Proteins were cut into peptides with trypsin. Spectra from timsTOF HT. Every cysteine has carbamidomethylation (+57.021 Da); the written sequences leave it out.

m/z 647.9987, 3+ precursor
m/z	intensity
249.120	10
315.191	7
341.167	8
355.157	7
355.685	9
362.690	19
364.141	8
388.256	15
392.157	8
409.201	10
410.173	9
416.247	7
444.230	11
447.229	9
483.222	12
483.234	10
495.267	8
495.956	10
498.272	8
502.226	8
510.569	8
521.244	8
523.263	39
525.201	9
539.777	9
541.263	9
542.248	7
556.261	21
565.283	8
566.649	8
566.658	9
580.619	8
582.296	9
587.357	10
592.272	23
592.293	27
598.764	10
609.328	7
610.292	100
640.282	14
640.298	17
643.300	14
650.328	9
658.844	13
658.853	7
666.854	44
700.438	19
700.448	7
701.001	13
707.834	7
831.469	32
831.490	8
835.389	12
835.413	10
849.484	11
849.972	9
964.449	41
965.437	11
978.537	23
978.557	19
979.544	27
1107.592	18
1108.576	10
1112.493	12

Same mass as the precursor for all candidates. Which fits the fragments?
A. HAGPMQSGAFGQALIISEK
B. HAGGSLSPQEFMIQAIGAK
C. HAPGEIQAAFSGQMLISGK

Option B, HAGGSLSPQEFMIQAIGAK.

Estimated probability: 0.99
Peak labels: y4 388.26; b9-H2O++ 409.20; b5 410.17; y8++ 416.25; internal MIQA 444.23; a6 495.27; internal EFMI 521.24; b6 523.26; b11++ 556.26; a7 582.30; y6 587.36; b7-H2O 592.29; y11-H2O++ 609.33; b7 610.29; y12++ 666.85; y7 700.44; y8 831.47; b9 835.41; b10 964.45; y9 978.54; y9 isotope 979.54; y10 1107.59